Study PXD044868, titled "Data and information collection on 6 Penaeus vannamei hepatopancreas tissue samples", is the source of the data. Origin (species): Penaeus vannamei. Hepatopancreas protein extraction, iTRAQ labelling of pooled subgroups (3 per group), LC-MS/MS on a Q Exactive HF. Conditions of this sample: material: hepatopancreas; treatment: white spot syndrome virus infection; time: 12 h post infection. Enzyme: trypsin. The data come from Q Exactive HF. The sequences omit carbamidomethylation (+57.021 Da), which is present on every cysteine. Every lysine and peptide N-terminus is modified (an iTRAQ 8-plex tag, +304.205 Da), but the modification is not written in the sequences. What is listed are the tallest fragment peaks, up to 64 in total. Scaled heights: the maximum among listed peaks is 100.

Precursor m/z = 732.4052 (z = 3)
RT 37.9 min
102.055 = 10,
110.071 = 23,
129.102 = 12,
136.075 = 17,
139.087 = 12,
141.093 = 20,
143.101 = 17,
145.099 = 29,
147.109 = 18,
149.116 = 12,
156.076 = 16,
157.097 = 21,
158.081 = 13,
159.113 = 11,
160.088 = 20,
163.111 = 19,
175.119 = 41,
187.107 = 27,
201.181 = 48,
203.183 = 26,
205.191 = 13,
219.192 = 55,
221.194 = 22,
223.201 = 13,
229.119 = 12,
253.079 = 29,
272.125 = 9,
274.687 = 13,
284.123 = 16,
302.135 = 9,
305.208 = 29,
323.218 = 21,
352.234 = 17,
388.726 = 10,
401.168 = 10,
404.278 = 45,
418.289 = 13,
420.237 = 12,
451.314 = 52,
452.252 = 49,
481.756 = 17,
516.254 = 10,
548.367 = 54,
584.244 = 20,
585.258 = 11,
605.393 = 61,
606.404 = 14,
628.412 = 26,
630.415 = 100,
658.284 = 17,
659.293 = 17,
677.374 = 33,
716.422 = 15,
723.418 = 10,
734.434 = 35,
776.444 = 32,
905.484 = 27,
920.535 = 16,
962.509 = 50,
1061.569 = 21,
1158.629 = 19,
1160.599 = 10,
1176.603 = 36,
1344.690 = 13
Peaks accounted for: 451.314 y1 +K, 548.367 y2 +P, 274.687 y2++, 605.393 y3 +G, 734.434 y4 +E, 920.535 y6 +SV, 404.278 b1 +V, 677.374 b4 +SGE, 776.444 b5 +V, 905.484 b6 +E, 962.509 b7 +G, 1061.569 b8 +V, 1176.603 b9 +D, 716.422 y4-H2O, 452.252 y6-NH3++, 1344.690 b11-H2O, 272.125 int. GVD, 284.123 int. EGP, 302.135 int. DVS, 401.168 int. EGVD, 102.055 imm(E)
Potential peptides: {"VSGEVEGVDVSVEGPK": "99%"}
Molecular formula: C81[13C]14H159N23[15N]2O33 | Precursor mass error: -0.2 ppm | Explained intensity: 40% | Backbone bonds with an ion: 12 of 15 | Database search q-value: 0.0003 | Measured neutral mass: 2194.194 Da | Order taken from the database: S2-E4, S11-V12